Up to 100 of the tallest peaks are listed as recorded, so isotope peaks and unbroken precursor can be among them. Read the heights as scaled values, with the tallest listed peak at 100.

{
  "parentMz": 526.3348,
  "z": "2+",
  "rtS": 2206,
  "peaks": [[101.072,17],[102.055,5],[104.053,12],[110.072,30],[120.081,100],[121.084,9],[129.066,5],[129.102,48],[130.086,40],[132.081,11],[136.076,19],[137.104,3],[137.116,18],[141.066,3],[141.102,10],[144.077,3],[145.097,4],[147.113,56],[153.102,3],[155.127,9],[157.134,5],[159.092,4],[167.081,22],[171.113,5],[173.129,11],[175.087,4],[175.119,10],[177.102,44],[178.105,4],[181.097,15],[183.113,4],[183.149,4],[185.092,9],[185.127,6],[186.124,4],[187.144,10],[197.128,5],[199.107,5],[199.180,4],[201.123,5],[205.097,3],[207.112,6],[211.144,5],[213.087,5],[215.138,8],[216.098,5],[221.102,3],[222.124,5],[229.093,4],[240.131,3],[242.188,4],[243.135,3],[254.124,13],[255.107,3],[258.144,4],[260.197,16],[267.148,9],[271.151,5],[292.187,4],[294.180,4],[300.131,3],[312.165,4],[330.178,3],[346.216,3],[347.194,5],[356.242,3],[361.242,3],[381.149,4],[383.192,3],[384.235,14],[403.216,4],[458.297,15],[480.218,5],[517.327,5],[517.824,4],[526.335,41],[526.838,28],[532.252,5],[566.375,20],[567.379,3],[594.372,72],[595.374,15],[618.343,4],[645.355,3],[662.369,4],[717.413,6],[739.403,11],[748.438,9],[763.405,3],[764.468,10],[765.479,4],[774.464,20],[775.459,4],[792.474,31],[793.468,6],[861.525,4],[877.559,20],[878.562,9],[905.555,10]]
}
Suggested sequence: NRLPLPTIK, very strong, 99%
Chemical formula: C48H86N14O12
Calculated mass: 1050.6550 Da
Precursor error: +0.1 ppm
Cleavages seen: 6 of 8
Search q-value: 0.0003
Neutral mass: 1050.655 Da
Residues whose order the peaks leave open: N1-R2, P4-L5
Identified fragments: b_5 (594.372), y_1 (147.113), y_1-H2O (129.102), p++ (526.335), y_1-NH3 (130.086), b_7 (792.474), p++ isotope (526.838), a_8 (877.559), a_5 (566.375), b_7-H2O (774.464), y_2 (260.197), b_5 isotope (595.374), y_4 (458.297), b_3 (384.235), b_2-NH3 (254.124), b_8 (905.555), a_8 isotope (878.562), b_2 (271.151), p-H2O++ (517.327), y_2-H2O (242.188), p-H2O++ isotope (517.824), a_5 isotope (567.379), y_3 (361.242), a_3 (356.242), b_6++ (346.216)

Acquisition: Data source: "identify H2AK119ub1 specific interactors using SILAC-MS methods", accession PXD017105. The sample analysed here came from Homo sapiens. Protein cleavage by trypsin. The peptide ions were fragmented by HCD; the mass spectrometer was Q Exactive.